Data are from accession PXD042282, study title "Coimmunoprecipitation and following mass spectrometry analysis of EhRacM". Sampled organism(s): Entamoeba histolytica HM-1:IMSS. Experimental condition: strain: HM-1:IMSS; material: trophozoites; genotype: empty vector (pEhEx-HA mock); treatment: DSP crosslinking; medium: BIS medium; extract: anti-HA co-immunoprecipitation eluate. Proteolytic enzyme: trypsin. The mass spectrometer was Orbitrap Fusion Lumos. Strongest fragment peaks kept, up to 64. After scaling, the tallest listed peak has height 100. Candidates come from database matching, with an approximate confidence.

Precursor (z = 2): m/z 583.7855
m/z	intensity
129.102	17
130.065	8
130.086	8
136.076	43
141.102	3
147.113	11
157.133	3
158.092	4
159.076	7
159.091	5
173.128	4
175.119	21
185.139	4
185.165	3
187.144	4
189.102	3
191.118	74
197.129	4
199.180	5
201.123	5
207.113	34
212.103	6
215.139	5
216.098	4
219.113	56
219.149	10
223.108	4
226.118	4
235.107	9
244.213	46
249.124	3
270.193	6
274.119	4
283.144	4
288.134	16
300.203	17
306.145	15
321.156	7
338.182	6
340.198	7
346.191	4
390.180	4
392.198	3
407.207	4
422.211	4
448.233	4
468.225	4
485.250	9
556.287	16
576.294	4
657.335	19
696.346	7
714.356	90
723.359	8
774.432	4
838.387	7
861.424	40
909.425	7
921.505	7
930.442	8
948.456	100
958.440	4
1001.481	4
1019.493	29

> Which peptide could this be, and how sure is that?
FASFGTAFYR (near certain)

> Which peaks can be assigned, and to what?
imm. Y = 136.08, y1-NH3 = 158.09, int(AS) = 159.08, y1 = 175.12, a2 = 191.12, int(SF-CO) = 207.11, b2 = 219.11, int(SF) = 235.11, b3-H2O = 288.13, b3 = 306.15, y2-NH3 = 321.16, y2 = 338.18, y7-H2O²⁺ = 422.21, y3-NH3 = 468.23, y3 = 485.25, y4 = 556.29, y5 = 657.34, y6-H2O = 696.35, y6 = 714.36, y7 = 861.42, y8-H2O = 930.44, y8 = 948.46, y9-H2O = 1001.48, y9 = 1019.49

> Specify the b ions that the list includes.
b2 and b3.

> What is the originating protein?
Ras-related protein Rab-7b (EHI_081330, A0A8U0WPE3), residues 72 to 81.

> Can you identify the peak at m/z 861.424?
m/z: 861.424 | Ion: y7 | Description: the last 7 residues (FGTAFYR), charge 1+